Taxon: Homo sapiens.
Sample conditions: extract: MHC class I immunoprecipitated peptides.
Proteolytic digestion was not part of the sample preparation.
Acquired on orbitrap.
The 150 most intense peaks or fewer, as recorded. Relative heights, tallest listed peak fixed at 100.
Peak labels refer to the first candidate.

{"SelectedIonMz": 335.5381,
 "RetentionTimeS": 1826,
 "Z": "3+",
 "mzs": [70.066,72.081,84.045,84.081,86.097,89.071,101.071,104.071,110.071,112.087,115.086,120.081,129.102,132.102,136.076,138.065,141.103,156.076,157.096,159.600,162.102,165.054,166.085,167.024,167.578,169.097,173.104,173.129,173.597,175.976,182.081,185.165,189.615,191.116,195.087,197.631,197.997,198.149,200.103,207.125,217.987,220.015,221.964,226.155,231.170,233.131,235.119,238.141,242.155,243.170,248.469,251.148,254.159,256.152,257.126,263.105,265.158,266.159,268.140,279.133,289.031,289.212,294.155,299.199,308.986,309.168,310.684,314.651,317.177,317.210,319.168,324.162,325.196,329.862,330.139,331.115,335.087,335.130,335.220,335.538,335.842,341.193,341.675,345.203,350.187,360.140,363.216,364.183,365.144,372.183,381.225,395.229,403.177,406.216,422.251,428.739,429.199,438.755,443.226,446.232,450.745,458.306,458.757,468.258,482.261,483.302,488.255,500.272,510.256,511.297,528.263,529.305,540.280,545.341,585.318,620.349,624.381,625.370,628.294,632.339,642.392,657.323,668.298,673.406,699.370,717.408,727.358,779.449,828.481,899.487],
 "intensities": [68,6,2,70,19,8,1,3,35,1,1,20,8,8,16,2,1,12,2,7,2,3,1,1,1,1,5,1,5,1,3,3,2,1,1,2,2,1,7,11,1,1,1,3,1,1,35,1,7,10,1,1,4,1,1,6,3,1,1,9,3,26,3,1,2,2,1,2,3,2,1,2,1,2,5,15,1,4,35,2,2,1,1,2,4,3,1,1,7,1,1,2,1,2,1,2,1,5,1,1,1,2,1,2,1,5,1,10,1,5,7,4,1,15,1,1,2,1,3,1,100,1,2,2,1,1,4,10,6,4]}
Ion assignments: 132.102 y_1 +L, 458.306 y_4 +RGL, 545.341 y_5 +S, 642.392 y_6 +P, 779.449 y_7 +H, 438.755 y_8^2 +P, 226.155 b_2 +KP, 363.216 b_3 +H, 624.381 y_6-H2O, 625.370 y_6-NH3, 381.225 y_7-H2O^2, 345.203 b_3-H2O, 173.104 b_3-H2O^2, 173.597 b_3-NH3^2, 428.739 b_8-NH3^2, 329.862 precursor-NH3^3, 335.538 precursor^3, 341.193 internal PSR, 511.297 internal PSRGL, 70.066 immonium P, 84.081 immonium K-NH3, 86.097 immonium L/I, 110.071 immonium H, 112.087 immonium R-NH3
Match: KPHPSRGLL [confident, 99%]
Mods: none
Calculated monoisotopic mass: 1003.5927 Da
Mass error: -0.2 ppm
Share of listed intensity explained: 47%
Bond coverage: 6 of 8
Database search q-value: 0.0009
From protein: Mitogen-activated protein kinase kinase kinase 12 (MAP3K12, Q12852)
Protein positions: 473-481
Observed mass: 1003.592 Da